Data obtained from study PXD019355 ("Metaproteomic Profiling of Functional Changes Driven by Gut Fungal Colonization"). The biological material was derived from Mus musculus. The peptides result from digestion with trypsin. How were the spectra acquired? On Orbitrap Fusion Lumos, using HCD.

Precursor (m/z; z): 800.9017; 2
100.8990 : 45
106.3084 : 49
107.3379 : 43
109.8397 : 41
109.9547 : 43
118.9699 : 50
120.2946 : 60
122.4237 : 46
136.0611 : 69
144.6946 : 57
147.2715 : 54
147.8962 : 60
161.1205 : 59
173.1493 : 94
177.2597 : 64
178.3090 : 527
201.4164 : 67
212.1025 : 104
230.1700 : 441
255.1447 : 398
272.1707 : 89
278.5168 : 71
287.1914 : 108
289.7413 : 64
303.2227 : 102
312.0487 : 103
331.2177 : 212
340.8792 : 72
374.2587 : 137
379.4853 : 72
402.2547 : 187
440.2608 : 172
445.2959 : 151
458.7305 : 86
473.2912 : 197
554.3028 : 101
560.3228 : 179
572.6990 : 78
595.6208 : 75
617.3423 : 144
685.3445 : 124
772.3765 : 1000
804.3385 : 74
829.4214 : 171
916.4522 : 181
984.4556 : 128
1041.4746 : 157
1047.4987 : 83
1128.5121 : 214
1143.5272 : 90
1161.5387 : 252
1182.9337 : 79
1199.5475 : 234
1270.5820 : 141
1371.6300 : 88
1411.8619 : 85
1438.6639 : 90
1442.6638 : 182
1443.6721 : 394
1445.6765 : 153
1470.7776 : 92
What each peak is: 272.1707 = y2 +PR; 440.2608 = y4 +PA; 554.3028 = y6 +GG; 685.3445 = y7 +M; 772.3765 = y8 +S; 984.4556 = y10 +PD; 1041.4746 = y11 +G; 1128.5121 = y12 +S; 1199.5475 = y13 +A; 1270.5820 = y14 +A; 331.2177 = b1 +[TMT6plex]-T; 402.2547 = b2 +A; 473.2912 = b3 +A; 560.3228 = b4 +S; 617.3423 = b5 +G; 829.4214 = b7 +PD; 916.4522 = b8 +S; 1047.4987 = b9 +M; 1161.5387 = b11 +GG; 255.1447 = y2-NH3; 1143.5272 = b11-H2O; 303.2227 = a1; 374.2587 = a2; 445.2959 = a3; 212.1025 = internal-GGP; 230.1700 = intact tag
Sequences that fit: {"[TMT6plex]-TAASGPDSMGGPAPR": 0.99}
Modified residues: a TMT 6/10/11-plex tag on the N-terminus
Formula: C63[13C]4H110N19[15N]O23S
Explained intensity: 61%
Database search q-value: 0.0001
Species: Mus musculus